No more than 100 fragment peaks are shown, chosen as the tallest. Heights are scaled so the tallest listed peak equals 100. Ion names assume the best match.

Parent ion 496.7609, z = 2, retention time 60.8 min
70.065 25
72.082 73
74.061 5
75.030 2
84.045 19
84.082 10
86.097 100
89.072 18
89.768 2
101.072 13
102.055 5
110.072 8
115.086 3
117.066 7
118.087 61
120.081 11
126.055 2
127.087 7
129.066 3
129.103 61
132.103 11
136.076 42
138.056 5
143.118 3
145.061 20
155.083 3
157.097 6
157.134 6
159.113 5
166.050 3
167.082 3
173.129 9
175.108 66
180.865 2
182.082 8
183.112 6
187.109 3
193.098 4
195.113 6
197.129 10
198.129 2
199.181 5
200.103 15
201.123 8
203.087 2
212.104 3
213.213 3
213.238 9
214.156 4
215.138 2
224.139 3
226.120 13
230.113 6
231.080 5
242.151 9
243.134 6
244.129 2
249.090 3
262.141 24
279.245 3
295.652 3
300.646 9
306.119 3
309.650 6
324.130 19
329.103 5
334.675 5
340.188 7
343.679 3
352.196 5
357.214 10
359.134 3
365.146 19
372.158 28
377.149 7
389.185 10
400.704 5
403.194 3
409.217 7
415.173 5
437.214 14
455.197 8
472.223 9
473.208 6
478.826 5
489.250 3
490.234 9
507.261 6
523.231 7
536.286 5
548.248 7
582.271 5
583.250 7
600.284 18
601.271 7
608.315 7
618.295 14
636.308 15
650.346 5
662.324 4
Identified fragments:
118.087	y1 +V
175.108	y2 +G
262.141	y3 +S
242.151	b2 +QL
389.185	b3 +M(ox)
490.234	b4 +T
618.295	b5 +Q
157.097	y2-H2O
244.129	y3-H2O
357.214	y4-H2O
224.139	b2-H2O
372.158	b3-NH3
472.223	b4-H2O
473.208	b4-NH3
600.284	b5-H2O
601.271	b5-NH3
101.072	a1
214.156	a2
117.066	internal SG-CO
145.061	internal SG
173.129	internal IS-CO
183.112	internal IS-H2O
201.123	internal IS
212.104	internal TQ-H2O
230.113	internal TQ
231.080	internal M(ox)T-H2O
249.090	internal M(ox)T
377.149	internal M(ox)TQ
72.082	imm V
74.061	imm T
84.045	imm Q-NH3
86.097	imm L/I
Peptide: QLM(ox)TQISGV
Match confidence: almost certain, 99%
PTMs: oxidation on M3
Error: +6.5 ppm
Share of listed intensity explained: 51%
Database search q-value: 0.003
Protein match: 3',5'-cyclic-AMP phosphodiesterase 4B (PDE4B, Q07343)
Protein positions: 303-311
Organism: Homo sapiens
Order not fixed by the main ion series: Q1-L2

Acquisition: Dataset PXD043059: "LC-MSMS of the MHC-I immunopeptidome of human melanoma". The biological material was derived from Homo sapiens. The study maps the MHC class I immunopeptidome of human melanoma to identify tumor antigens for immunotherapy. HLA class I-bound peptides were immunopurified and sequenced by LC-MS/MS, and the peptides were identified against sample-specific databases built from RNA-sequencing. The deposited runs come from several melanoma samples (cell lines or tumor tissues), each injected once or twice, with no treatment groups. Enzyme field: none; sample not digested. Mass spectrometer: orbitrap.